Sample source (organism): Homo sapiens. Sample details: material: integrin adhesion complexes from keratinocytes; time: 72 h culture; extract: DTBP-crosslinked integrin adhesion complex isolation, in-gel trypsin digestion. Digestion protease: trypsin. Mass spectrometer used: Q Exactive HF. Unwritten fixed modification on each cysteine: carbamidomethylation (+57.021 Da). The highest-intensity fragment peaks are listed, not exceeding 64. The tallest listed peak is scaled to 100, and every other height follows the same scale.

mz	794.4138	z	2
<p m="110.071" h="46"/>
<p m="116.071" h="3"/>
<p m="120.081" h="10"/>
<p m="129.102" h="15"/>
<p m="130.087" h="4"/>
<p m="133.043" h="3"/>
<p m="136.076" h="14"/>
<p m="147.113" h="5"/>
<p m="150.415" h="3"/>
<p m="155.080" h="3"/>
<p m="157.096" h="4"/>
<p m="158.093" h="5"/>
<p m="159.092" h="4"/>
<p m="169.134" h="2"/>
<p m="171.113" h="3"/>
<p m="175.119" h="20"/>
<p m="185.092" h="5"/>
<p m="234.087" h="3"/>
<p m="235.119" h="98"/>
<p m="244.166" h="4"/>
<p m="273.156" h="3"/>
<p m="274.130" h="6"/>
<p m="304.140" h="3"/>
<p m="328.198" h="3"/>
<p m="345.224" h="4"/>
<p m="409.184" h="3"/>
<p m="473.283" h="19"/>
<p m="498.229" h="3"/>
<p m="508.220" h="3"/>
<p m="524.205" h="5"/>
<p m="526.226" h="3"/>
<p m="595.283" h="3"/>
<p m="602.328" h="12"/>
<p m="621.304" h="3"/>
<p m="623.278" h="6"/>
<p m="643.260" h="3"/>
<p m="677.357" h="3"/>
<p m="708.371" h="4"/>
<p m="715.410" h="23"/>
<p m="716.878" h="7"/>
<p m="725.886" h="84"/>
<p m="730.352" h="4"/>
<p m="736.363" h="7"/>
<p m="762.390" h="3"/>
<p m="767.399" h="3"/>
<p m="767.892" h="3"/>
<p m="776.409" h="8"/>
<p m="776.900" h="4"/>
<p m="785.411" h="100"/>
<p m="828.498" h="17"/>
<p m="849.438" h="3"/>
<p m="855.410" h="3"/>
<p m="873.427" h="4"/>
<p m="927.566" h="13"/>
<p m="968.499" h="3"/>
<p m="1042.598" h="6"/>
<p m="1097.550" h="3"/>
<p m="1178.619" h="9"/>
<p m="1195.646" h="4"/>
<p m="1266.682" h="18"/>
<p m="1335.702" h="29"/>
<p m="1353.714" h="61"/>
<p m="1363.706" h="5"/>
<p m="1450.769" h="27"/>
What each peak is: 175.119: y1; 345.224: y3; 473.283: y5; 602.328: y6; 715.410: y7; 828.498: y8; 927.566: y9; 1042.598: y10; 1195.646: y11; 1266.682: y12; 1353.714: y13; 677.357: y13^2; 1450.769: y14; 725.886: y14^2; 235.119: b2; 873.427: b8; 158.093: y1-17; 328.198: y3-17; 1178.619: y11-17; 1335.702: y13-18; 716.878: y14-18^2; 304.140: b3-18; 643.260: b6-18; 855.410: b8-18; 968.499: b9-18; 785.411: p-18^2; 157.096: internal-PS-28; 171.113: internal-GL; 185.092: internal-PS; 409.184: internal-PSAH(ox); 623.278: internal-PSAH(ox)DV; 110.071: immonium H
Best hit: HPSAH(ox)DVILEGAGLR
Estimated confidence: 75%